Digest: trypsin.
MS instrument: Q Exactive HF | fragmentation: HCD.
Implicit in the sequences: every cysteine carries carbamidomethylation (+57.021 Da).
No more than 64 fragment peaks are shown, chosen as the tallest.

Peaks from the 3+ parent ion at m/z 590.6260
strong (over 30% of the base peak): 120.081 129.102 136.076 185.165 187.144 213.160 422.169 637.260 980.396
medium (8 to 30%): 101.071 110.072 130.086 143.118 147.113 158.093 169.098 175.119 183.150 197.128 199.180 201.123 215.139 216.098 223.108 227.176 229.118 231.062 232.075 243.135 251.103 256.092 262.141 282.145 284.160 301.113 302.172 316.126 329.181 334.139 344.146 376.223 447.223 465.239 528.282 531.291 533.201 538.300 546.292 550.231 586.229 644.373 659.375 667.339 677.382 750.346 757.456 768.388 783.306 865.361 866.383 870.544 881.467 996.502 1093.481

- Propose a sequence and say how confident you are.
  LVYSTLIDDLSQCDK, confident, 99%

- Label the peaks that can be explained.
  y1 (147.113); y2 (262.141); y3 (422.169); y4 (550.231); y5 (637.260); y6 (750.346); y7 (865.361); y8 (980.396); y9 (1093.481); b2 (213.160); b3 (376.223); b6 (677.382); y1-H2O (129.102); y1-NH3 (130.086); y4-NH3 (533.201); b5-H2O (546.292); b6-H2O (659.375); a2 (185.165); int. STL-H2O (284.160); int. STL (302.172); int. LSQ (329.181); int. IDD (344.146); Q immonium (101.071); Y immonium (136.076)
Looks chimeric with: ACADPAAGSVILLENLR (3+), giving y1 (175.119); b2 (232.075); y4 (531.291); b6 (586.229); y5 (644.373); y6 (757.456); y7 (870.544)